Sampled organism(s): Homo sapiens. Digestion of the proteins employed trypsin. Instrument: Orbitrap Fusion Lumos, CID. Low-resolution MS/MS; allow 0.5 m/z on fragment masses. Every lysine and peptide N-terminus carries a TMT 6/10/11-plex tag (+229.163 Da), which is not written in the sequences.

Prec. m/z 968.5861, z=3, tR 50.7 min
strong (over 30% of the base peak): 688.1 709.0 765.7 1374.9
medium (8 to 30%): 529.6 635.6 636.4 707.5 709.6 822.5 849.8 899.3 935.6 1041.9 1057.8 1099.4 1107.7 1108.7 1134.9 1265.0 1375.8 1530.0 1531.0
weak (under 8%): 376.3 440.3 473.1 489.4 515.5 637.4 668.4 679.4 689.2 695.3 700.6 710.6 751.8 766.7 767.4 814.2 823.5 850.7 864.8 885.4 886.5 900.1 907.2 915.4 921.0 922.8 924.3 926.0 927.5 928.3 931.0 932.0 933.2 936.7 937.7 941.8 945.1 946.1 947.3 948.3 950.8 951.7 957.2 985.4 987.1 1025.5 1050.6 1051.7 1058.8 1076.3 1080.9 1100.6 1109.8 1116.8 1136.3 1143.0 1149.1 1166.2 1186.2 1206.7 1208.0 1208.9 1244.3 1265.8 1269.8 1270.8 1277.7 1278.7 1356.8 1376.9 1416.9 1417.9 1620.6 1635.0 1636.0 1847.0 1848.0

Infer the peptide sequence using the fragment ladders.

Precursor: m/z 968.5861; charge: 3+; neutral mass: 2902.736 Da.

Stepping through the y ions from the C-terminus, beginning from water plus a proton (19.018):
y1 376.3: +357.3 = K(+229.16)
y2 489.4: +113.1 = L/I
y3 636.4: +147.0 = F
y4 707.5: +71.1 = A
y5 822.5: +115.0 = D
y6 935.6: +113.1 = L/I
y7 1050.6: +115.0 = D
y8 1107.7: +57.1 = G
y9 1206.7: +99.0 = V
y10 1277.7: +71.0 = A
y11 1374.9: +97.2 = P
y13 1635.0: +260.1 = possibly E + M, or F + L/I, or L/I + M(+15.99), or P + Y
y15 1847.0: +212.0 = possibly D + P, or L/I + V
Mass difference, last y ion to MH+: 1056.7 = a gap, left open

b ladder as read from the N-terminus, with a proton (1.007) as the base:
b2 700.6: +699.6 = possibly K(+229.16) + L/I, after taking off the terminal +229.16
b 1057.8: +357.2 = a mass that would fit K(+229.16)
b 1269.8: +212.0 = possibly D + P, or L/I + V
b 1416.9: +147.1 = F
b 1530.0: +113.1 = L/I

Together the steps give (699.6 Da)(357.2 Da)(212.0 Da)FLPAVGDLDAFLK, with each open stretch written as its mass. L stands for leucine or isoleucine, which have the same mass.

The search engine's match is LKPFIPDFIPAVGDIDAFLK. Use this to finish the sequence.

(+229.16)-LK(+229.16) weighs 699.505, for the gap of 699.6.
PFI weighs 357.205, for the gap of 357.2.
PD weighs 212.080, for the gap of 212.0.
Peptide mass: 2902.718 Da (calculated).

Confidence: 0.99
Annotated peaks: 765.7 [b(9)^2+], 1374.9 [y(11)], 688.1 [y(11)^2+], 709.0 [b(8)^2+], 1375.8 [y(11) isotope], 1530.0 [b(9)], 635.6 [b(7)^2+], 1107.7 [y(8)], 899.3 [b(12)^2+], 1531.0 [b(9) isotope], 849.8 [b(11)^2+], 529.6 [b(5)^2+], 822.5 [y(5)], 1108.7 [y(8) isotope], 1041.9 [b(15)^2+], 636.4 [y(3)], 707.5 [y(4)], 1057.8 [b(5)], 1099.4 [b(16)^2+], 1265.0 [b(19)^2+], 1134.9 [b(17)^2+], 935.6 [y(6)], 985.4 [b(14)^2+], 1206.7 [y(9)], 489.4 [y(2)], 376.3 [y(1)], 1058.8 [b(5) isotope], 1050.6 [y(7)], 823.5 [y(5) isotope], 924.3 [y(15)^2+], 700.6 [b(2)], 814.2 [b(10)^2+], 936.7 [y(6) isotope], 1051.7 [y(7) isotope], 1416.9 [b(8)], 1636.0 [y(13) isotope], 473.1 [b(4)^2+], 1635.0 [y(13)], 1417.9 [b(8) isotope], 1277.7 [y(10)], 1269.8 [b(7)], 1847.0 [y(15)], 1848.0 [y(15) isotope], 637.4 [y(3) isotope], 1270.8 [b(7) isotope], 1278.7 [y(10) isotope]